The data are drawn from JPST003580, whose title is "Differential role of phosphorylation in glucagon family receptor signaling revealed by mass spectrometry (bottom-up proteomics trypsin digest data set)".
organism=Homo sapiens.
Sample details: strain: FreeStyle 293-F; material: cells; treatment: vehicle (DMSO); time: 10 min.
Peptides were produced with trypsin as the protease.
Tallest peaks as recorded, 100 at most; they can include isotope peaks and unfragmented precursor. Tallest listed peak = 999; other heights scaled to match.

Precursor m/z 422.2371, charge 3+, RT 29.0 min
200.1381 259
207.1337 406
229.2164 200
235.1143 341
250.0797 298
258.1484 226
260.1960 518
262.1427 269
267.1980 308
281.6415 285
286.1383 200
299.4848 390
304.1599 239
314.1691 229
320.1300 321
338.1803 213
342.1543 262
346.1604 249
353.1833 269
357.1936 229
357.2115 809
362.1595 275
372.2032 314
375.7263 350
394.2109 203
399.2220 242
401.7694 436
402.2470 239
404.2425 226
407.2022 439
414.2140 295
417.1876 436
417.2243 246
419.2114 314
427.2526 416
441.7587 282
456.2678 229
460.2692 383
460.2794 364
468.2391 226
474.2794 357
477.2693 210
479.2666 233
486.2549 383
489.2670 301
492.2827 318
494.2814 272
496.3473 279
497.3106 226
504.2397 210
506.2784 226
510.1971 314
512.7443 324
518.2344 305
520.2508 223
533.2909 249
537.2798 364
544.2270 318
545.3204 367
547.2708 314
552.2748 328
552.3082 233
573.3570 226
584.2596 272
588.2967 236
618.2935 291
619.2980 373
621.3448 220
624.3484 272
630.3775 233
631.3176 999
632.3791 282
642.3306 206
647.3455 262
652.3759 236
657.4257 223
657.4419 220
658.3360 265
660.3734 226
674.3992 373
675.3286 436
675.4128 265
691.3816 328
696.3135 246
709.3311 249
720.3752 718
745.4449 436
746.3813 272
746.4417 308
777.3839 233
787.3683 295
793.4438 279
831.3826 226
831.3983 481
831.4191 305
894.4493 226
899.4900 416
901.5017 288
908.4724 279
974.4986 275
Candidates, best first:
1. (+57.02)-VEPHATIAEIK: 35%
Neutral mass: 1263.689 Da
Peak identities: 258.1484 is a(2), 260.1960 is y(2), 286.1383 is b(2), 394.2109 is b(7)-H2O++, 441.7587 is y(8)++, 460.2794 is y(4), 520.2508 is b(4), 573.3570 is y(5), 674.3992 is y(6), 745.4449 is y(7), 746.4417 is y(7) M+1